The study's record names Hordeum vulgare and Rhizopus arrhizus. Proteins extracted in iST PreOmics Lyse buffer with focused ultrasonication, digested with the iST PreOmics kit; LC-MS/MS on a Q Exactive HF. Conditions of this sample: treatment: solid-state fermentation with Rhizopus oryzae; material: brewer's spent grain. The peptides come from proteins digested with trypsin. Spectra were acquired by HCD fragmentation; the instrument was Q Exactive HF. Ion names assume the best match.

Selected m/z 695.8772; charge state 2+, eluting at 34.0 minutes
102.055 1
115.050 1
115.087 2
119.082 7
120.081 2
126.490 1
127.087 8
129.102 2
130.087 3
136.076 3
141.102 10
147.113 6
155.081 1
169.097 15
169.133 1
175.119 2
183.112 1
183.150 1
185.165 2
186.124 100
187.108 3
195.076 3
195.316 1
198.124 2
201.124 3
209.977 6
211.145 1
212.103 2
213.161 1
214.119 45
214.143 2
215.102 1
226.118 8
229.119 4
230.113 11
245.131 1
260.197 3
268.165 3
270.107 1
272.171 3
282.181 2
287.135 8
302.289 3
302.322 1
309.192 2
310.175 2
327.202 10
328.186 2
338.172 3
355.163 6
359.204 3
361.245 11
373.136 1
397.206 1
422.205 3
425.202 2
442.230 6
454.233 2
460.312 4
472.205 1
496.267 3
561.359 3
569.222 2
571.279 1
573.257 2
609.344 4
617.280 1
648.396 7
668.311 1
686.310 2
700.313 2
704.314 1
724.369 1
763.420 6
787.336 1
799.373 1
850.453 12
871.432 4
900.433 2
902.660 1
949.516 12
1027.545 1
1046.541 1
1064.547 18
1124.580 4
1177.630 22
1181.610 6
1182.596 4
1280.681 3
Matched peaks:
| m/z | ion |
|---|---|
| 147.11 | y1 +K |
| 260.20 | y2 +L |
| 361.25 | y3 +T |
| 460.31 | y4 +V |
| 561.36 | y5 +T |
| 648.40 | y6 +S |
| 763.42 | y7 +D |
| 850.45 | y8 +S |
| 949.52 | y9 +V |
| 1064.55 | y10 +D |
| 1177.63 | y11 +L |
| 214.12 | b2 +NV |
| 327.20 | b3 +L |
| 442.23 | b4 +D |
| 129.10 | y1-H2O |
| 130.09 | y1-NH3 |
| 1046.54 | y10-H2O |
| 309.19 | b3-H2O |
| 310.18 | b3-NH3 |
| 425.20 | b4-NH3 |
| 186.12 | a2 |
| 169.10 | internal VS-H2O |
| 183.11 | internal TV-H2O |
| 185.17 | internal VL-CO |
| 187.11 | internal VS |
| 201.12 | internal TV |
| 213.16 | internal VL |
| 215.10 | internal DV |
| 229.12 | internal LD |
| 328.19 | internal VLD |
Candidate sequences:
#1 NVLDVSDSTVTLK | 99%
PTMs: none; Formula: C59H103N15O23; Calculated mass: 1389.7351 Da; Precursor error: +3.4 ppm